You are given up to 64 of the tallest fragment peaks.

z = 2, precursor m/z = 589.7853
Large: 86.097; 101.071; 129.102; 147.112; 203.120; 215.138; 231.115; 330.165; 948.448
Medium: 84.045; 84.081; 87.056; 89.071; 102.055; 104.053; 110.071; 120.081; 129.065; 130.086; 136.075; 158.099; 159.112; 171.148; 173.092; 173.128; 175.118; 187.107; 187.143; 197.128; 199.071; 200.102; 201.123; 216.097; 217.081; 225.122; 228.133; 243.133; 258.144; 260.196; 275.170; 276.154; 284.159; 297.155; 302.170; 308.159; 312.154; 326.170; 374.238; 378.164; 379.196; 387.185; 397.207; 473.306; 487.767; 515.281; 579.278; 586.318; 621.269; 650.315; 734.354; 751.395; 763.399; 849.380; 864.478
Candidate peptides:
#1 MVVDLSEEEK (confidence 99%)
Elemental formula: C49H83N11O20S
Calculated mass: 1177.5537 Da
Backbone bonds with an ion: 6 of 9
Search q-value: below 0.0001
Ion assignments: 84.045 (immonium E-H2O), 84.081 (immonium K-NH3), 86.097 (immonium L/I), 102.055 (immonium E), 104.053 (immonium M), 129.102 (y1-H2O), 130.086 (y1-NH3), 147.112 (y1), 203.120 (a2), 231.115 (b2), 258.144 (y2-H2O), 276.154 (y2), 312.154 (internal LSE-H2O), 330.165 (internal LSE), 387.185 (y3-H2O), 621.269 (y5), 734.354 (y6), 849.380 (y7), 948.448 (y8)
Likely also present: VSQLYDVVQK [z=2] - 187.107 (b2), 275.170 (y2), 374.238 (y3), 473.306 (y4), 751.395 (y6), 864.478 (y7)

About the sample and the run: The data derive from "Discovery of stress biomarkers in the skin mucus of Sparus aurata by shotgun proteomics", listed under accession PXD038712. Sample species: Sparus aurata. Gilthead seabream were exposed to mild and more intense levels of different stressors (overcrowding, repeated net-handling, hypoxia) in triplicate tanks, with four fish per tank sampled. Skin mucus proteomes were profiled by shotgun proteomics to find minimally invasive stress biomarkers and stress-related pathway changes. Sample details: material: skin mucus; treatment: hypoxia. Protease used: trypsin. Instrument used: Q Exactive.